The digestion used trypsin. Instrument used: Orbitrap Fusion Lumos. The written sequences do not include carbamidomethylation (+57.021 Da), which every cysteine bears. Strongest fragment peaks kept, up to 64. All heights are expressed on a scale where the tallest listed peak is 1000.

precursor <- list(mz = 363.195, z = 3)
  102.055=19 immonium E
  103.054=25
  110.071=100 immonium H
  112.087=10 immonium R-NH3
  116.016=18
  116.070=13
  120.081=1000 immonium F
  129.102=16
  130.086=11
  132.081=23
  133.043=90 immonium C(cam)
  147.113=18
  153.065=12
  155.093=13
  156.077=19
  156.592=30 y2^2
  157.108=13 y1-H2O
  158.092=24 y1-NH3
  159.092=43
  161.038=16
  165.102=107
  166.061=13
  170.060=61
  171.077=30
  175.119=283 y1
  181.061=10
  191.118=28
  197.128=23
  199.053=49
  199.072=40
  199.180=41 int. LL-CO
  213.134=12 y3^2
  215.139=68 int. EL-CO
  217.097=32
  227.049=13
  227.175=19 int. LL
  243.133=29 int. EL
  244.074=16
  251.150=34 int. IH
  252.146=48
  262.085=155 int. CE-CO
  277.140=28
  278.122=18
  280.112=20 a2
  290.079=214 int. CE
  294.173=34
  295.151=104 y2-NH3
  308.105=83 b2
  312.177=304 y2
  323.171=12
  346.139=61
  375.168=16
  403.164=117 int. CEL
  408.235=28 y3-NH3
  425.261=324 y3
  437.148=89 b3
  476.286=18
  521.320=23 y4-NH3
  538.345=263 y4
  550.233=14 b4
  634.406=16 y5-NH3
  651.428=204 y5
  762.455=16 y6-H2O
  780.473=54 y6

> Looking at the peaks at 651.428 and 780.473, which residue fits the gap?
Measured gap 129.045 versus residue mass 129.043: a match to glutamate (E).

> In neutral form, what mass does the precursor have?
A neutral mass of 1086.563 Da follows from (m/z − 1.00728) × 3.

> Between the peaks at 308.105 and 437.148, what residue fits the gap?
The gap is 129.043, which matches glutamate (E), residue mass 129.043.

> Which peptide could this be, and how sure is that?
1. FCELLIHR (99%)